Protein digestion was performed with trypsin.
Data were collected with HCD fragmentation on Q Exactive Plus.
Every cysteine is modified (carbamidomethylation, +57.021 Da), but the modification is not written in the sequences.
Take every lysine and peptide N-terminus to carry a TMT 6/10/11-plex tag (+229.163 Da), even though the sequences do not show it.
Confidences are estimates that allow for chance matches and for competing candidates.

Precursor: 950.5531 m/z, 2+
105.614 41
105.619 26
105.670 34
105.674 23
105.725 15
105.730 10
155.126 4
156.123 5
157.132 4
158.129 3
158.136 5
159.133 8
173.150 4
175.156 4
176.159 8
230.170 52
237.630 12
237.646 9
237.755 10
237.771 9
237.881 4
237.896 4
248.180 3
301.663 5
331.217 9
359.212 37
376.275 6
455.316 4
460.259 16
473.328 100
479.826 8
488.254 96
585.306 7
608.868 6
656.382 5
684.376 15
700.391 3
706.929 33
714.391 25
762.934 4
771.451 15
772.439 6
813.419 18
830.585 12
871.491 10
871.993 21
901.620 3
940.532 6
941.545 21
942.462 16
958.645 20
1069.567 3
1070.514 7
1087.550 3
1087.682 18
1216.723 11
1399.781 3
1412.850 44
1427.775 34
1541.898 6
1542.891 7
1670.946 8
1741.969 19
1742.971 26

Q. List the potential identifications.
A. EEPVEEGAKPK, probability 0.99

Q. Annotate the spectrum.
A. y1 at 376.275 | y2 at 473.328 | y3 at 830.585 | y4 at 901.620 | y5 at 958.645 | y5(2+) at 479.826 | y6 at 1087.682 | y7 at 1216.723 | y7(2+) at 608.868 | y9 at 1412.850 | y9(2+) at 706.929 | y10 at 1541.898 | y10(2+) at 771.451 | b1 at 359.212 | b2 at 488.254 | b3 at 585.306 | b4 at 684.376 | b5 at 813.419 | b6 at 942.462 | b8 at 1070.514 | b9 at 1427.775 | b9(2+) at 714.391 | y2-H2O at 455.316 | a1 at 331.217 | a2 at 460.259 | a4 at 656.382 | a9 at 1399.781 | precursor-H2O(2+) at 941.545 | cleaved tag at 230.170 | y10+i at 1542.891

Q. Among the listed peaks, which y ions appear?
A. y1, y2, y3, y4, y5, y6, y7, y9 and y10.

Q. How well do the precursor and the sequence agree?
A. Calculated m/z: 950.5534; error: -0.3 ppm.